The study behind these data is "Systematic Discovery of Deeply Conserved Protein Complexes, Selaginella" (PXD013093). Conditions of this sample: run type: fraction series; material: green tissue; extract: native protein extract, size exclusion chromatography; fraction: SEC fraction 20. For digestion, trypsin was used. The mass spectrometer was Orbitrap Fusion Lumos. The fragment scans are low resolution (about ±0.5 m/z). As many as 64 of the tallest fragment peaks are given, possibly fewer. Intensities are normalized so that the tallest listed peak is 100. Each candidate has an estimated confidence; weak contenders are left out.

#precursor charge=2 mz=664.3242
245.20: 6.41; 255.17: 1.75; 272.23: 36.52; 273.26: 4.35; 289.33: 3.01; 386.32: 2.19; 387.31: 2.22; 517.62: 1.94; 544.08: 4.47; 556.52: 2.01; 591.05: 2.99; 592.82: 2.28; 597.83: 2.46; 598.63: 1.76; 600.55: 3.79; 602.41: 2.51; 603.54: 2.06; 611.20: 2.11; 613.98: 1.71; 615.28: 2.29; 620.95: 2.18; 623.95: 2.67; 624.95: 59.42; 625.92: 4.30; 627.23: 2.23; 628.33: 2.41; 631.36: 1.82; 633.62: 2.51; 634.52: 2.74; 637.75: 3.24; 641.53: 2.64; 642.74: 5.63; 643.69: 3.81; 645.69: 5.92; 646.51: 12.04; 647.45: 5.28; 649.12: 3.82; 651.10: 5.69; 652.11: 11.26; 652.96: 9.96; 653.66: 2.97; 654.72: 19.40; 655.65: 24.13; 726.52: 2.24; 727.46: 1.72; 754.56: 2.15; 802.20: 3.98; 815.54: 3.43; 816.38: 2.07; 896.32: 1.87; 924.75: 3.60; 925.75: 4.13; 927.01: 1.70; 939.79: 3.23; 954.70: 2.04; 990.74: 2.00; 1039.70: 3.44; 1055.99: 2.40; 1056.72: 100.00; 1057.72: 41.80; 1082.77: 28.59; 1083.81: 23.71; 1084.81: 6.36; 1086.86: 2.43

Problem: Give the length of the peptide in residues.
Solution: It has 11 residues.

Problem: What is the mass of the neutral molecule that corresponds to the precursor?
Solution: Mass (neutral) 1326.634 Da, computed as (m/z − 1.00728) × 2.

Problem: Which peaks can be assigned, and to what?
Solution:
ion	m/z
b9+	1056.72
b9+ M+1	1057.72
y2+	272.23
parent-H2O++	655.65
b9-NH3+	1039.70
y5+	602.41
b6+	726.52
y3+	387.31

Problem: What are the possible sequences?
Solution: LQFHEATNDPR
Confidence: 98%

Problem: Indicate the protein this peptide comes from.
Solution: Phospholipase D (SELMODRAFT_186850, D8TAE8), residues 137 to 147; number of other genes with the same peptide: 1.

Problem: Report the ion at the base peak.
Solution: At m/z 1056.72 the ion is b9+, which denotes the first 9 residues (LQFHEATND), charge 1+.

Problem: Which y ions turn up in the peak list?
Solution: y2, y3 and y5.

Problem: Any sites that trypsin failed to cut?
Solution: Count: 0.